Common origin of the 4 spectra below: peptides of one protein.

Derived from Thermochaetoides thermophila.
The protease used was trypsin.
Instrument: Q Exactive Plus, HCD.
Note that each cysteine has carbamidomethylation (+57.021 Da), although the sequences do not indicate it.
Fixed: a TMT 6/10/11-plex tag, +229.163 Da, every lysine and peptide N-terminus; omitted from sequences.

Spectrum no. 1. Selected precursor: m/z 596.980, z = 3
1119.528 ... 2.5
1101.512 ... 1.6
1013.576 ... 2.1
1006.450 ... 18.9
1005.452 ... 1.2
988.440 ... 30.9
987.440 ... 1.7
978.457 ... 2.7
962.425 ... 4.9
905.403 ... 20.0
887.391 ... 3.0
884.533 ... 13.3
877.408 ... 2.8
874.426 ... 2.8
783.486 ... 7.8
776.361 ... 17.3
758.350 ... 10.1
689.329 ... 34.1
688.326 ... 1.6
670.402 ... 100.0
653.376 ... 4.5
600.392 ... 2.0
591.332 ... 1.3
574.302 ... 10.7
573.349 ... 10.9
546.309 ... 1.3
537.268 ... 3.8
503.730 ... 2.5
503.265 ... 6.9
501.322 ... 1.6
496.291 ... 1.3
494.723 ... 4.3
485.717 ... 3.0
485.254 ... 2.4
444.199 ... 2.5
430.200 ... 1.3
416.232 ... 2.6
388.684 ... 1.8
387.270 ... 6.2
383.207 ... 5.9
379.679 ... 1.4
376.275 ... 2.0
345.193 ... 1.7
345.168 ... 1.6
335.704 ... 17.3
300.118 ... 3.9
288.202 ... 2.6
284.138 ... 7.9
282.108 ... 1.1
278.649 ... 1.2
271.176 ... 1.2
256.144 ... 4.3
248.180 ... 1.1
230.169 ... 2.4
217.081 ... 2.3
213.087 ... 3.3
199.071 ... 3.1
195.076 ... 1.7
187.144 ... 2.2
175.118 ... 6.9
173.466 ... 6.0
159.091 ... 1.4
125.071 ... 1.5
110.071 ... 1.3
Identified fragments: 175.118 -> y1+ | 288.202 -> y2+ | 387.270 -> y3+ | 573.349 -> y4+ | 670.402 -> y5+ | 335.704 -> y5++ | 783.486 -> y6+ | 884.533 -> y7+ | 1013.576 -> y8+ | 345.193 -> b1+ | 416.232 -> b2+ | 503.265 -> b3+ | 574.302 -> b4+ | 689.329 -> b5+ | 776.361 -> b6+ | 905.403 -> b7+ | 1006.450 -> b8+ | 1119.528 -> b9+ | 271.176 -> y2-NH3+ | 653.376 -> y5-NH3+ | 485.254 -> b3-H2O+ | 758.350 -> b6-H2O+ | 887.391 -> b7-H2O+ | 988.440 -> b8-H2O+ | 546.309 -> a4+ | 877.408 -> a7+ | 978.457 -> a8+ | 199.071 -> internal SE-H2O | 217.081 -> internal SE | 256.144 -> internal PW-CO | 284.138 -> internal PW | 383.207 -> internal PWV | 496.291 -> internal IPWV | 159.091 -> imm W | 230.169 -> cleaved tag
Leading candidate: DASADSETIPWVLR
How sure: firm

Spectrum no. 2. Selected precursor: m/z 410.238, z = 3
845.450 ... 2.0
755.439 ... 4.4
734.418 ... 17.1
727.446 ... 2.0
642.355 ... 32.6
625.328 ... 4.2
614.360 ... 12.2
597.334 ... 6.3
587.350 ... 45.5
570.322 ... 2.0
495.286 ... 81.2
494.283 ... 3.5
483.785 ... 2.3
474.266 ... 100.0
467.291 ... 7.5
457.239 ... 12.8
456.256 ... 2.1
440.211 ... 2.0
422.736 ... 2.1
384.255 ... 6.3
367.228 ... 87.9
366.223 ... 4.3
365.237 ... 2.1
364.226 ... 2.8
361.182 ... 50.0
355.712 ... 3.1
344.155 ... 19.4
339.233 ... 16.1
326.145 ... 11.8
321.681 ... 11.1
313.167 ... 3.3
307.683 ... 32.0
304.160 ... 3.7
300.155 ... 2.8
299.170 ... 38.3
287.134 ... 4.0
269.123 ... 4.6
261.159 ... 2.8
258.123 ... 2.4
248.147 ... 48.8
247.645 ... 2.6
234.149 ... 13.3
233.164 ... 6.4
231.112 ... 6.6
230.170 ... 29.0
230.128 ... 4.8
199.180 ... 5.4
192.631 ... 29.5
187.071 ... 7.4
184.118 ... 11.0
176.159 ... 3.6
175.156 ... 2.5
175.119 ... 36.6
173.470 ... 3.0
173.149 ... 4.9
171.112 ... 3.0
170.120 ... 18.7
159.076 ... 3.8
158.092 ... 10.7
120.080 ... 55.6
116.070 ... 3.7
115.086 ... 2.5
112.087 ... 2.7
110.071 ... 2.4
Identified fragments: 175.119 -> y1+ | 304.160 -> y2+ | 361.182 -> y3+ | 474.266 -> y4+ | 587.350 -> y5+ | 734.418 -> y6+ | 367.228 -> b1+ | 184.118 -> b1++ | 495.286 -> b2+ | 248.147 -> b2++ | 642.355 -> b3+ | 321.681 -> b3++ | 755.439 -> b4+ | 158.092 -> y1-NH3+ | 287.134 -> y2-NH3+ | 344.155 -> y3-NH3+ | 456.256 -> y4-H2O+ | 457.239 -> y4-NH3+ | 570.322 -> y5-NH3+ | 845.450 -> y7-NH3+ | 422.736 -> y7-H2O++ | 625.328 -> b3-NH3+ | 313.167 -> b3-NH3++ | 339.233 -> a1+ | 467.291 -> a2+ | 614.360 -> a3+ | 727.446 -> a4+ | 159.076 -> internal GE-CO | 171.112 -> internal IG | 187.071 -> internal GE | 233.164 -> internal FI-CO | 261.159 -> internal FI | 300.155 -> internal IGE | 110.071 -> imm H | 112.087 -> imm R-NH3 | 120.080 -> imm F | 230.170 -> cleaved tag
Leading candidate: HQFIIGER
How sure: firm

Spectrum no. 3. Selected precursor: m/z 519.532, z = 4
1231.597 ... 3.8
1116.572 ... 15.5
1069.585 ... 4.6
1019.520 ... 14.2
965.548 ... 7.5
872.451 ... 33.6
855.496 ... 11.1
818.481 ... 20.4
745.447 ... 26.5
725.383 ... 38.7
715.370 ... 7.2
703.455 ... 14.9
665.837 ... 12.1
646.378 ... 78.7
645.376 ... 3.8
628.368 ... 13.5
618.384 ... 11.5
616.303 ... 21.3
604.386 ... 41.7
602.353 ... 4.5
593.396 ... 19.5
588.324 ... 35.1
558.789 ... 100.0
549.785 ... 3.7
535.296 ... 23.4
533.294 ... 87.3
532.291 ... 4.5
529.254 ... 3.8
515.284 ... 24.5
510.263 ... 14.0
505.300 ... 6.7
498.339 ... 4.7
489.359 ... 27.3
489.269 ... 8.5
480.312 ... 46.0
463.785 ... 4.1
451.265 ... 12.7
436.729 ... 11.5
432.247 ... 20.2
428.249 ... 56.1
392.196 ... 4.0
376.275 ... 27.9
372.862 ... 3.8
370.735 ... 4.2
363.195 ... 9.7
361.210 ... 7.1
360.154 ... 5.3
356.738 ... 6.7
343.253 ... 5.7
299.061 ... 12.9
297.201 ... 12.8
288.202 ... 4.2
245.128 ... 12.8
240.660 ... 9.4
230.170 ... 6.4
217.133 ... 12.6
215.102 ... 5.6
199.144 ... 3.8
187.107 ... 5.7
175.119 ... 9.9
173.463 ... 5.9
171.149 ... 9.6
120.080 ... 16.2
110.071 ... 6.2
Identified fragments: 175.119 -> y1+ | 288.202 -> y2+ | 451.265 -> y3+ | 588.324 -> y4+ | 725.383 -> y5+ | 363.195 -> y5++ | 872.451 -> y6+ | 436.729 -> y6++ | 1019.520 -> y7+ | 510.263 -> y7++ | 1116.572 -> y8+ | 558.789 -> y8++ | 372.862 -> y8+++ | 1231.597 -> y9+ | 616.303 -> y9++ | 665.837 -> y10++ | 715.370 -> y11++ | 361.210 -> b1+ | 432.247 -> b2+ | 533.294 -> b3+ | 646.378 -> b4+ | 745.447 -> b5+ | 628.368 -> b4-H2O+ | 505.300 -> a3+ | 618.384 -> a4+ | 171.149 -> internal VV-CO | 187.107 -> internal VD-CO | 199.144 -> internal VV | 215.102 -> internal VD | 217.133 -> internal PF-CO | 245.128 -> internal PF | 360.154 -> internal DPF | 392.196 -> internal PFF | 529.254 -> internal PFFH | 110.071 -> imm H | 120.080 -> imm F | 230.170 -> cleaved tag
Leading candidate: MATIVVDPFFHHYIR
How sure: firm
Likely co-fragmented peptide: IHLFDVDIK/3 at m/z 519.98, with 376.275 -> y1+ | 480.312 -> b2+ | 489.359 -> y2+ | 593.396 -> b3+ | 604.386 -> y3+ | 703.455 -> y4+ | 818.481 -> y5+ | 855.496 -> b5+ | 965.548 -> y6+ | 1069.585 -> b7+

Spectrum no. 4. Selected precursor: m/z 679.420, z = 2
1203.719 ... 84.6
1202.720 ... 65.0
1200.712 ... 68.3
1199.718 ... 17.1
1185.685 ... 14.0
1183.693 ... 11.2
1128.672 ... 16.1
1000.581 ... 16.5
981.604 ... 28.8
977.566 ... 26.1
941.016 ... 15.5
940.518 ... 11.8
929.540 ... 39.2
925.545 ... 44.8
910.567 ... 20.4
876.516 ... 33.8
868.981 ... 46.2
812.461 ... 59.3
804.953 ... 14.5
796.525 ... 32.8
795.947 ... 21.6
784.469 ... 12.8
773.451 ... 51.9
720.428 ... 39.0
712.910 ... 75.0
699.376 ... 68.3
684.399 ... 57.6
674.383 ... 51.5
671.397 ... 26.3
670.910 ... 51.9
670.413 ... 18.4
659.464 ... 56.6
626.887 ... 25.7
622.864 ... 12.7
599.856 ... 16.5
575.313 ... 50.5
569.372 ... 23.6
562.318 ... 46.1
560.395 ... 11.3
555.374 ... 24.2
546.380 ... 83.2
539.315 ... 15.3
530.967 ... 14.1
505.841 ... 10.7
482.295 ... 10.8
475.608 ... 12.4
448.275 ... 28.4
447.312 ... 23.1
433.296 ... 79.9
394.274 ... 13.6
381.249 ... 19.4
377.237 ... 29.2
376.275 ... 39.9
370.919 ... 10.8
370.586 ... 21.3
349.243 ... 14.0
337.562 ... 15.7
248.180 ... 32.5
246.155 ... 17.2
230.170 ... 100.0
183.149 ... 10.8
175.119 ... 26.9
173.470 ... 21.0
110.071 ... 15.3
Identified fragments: 376.275 -> y1+ | 433.296 -> y2+ | 546.380 -> y3+ | 659.464 -> y4+ | 796.525 -> y5+ | 910.567 -> y6+ | 981.604 -> y7+ | 377.237 -> b1+ | 448.275 -> b2+ | 562.318 -> b3+ | 699.376 -> b4+ | 812.461 -> b5+ | 925.545 -> b6+ | 349.243 -> a1+ | 784.469 -> a5+ | 670.413 -> prec-H2O++ | 670.910 -> prec-NH3++ | 110.071 -> imm H | 230.170 -> cleaved tag
Leading candidate: FANHLIGK
How sure: firm

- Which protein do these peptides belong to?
  Putative SCP160 protein (CTHT_0044100, G0S906, Chaetomium thermophilum).

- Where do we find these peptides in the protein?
  HQFIIGER (394-401), MATIVVDPFFHHYIR (537-551), FANHLIGK (711-718), DASADSETIPWVLR (1164-1177).

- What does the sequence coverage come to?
  They account for 45 of the protein's 1279 residues (4%).